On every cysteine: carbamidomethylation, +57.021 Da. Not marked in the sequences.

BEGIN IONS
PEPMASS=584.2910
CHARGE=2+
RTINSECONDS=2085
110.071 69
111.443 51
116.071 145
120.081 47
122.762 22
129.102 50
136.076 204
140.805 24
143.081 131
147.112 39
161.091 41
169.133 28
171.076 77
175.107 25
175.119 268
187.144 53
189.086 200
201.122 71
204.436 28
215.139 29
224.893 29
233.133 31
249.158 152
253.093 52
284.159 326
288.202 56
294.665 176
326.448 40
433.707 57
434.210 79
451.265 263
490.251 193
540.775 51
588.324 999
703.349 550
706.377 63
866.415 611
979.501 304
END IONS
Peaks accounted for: 175.119 is y1 +R | 288.202 is y2 +L | 451.265 is y3 +Y | 588.324 is y4 +H | 294.665 is y4++ | 703.349 is y5 +N(deam) | 866.415 is y6 +Y | 433.707 is y6++ | 979.501 is y7 +L | 490.251 is y7++ | 540.775 is y8++ +T | 189.086 is b2 +ST | 171.076 is b2-H2O | 284.159 is b3-H2O | 161.091 is a2 | 187.144 is internal TL-CO | 215.139 is internal TL | 253.093 is internal N(deam)H | 110.071 is Imm-H | 136.076 is Imm-Y
First choice: STLYN(deam)HYLR - 99%
Elemental formula: C53H78N14O16; Monoisotopic mass: 1166.5720 Da; Precursor error: -3.9 ppm; Share of listed intensity explained: 81%; Protein match: Transcription factor RFX3 (RFX3, P48380); Protein's organism: Homo sapiens; Measured neutral mass: 1166.567 Da; Residues whose order the peaks leave open: none

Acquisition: Material from Homo sapiens was analysed. The sample was digested using trypsin. Which fragmentation method? HCD.